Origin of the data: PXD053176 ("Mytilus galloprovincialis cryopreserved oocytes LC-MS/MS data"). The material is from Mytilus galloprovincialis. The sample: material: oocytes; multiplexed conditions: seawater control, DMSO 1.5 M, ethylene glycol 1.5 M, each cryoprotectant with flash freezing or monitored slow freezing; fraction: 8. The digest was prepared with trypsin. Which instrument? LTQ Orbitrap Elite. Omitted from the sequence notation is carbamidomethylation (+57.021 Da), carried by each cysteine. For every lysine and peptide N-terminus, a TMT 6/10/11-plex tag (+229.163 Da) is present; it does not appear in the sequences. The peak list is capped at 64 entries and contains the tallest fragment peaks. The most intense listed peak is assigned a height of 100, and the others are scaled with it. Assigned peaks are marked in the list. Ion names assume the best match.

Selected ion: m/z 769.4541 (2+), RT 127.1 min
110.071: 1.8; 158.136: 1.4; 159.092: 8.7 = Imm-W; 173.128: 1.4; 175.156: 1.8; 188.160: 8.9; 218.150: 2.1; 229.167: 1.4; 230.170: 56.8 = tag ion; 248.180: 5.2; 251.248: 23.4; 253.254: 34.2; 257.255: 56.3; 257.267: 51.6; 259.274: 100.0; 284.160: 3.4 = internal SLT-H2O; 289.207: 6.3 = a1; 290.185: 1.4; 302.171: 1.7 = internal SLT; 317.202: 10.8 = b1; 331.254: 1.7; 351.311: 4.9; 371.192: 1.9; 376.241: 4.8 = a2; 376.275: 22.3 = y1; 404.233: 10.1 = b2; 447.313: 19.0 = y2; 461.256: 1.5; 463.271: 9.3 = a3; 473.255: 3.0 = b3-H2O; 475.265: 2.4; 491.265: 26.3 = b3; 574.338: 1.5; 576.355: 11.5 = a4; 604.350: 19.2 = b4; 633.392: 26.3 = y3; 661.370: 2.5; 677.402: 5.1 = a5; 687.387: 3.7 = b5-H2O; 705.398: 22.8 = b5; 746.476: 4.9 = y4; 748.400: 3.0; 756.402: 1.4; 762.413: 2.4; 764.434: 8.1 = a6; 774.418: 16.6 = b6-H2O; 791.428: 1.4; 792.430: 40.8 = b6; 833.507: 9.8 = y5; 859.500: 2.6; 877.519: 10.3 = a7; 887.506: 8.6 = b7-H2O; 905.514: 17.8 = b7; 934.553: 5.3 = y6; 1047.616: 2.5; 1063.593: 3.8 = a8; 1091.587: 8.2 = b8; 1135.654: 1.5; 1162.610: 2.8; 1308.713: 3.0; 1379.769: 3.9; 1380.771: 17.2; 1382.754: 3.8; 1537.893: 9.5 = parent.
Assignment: SSSLTSIWAK
Conf.: firm, 99%
Formula: C64[13C]8H118N14[15N]2O20; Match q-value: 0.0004; Measured neutral mass: 1536.894 Da; Residues whose order the peaks leave open: none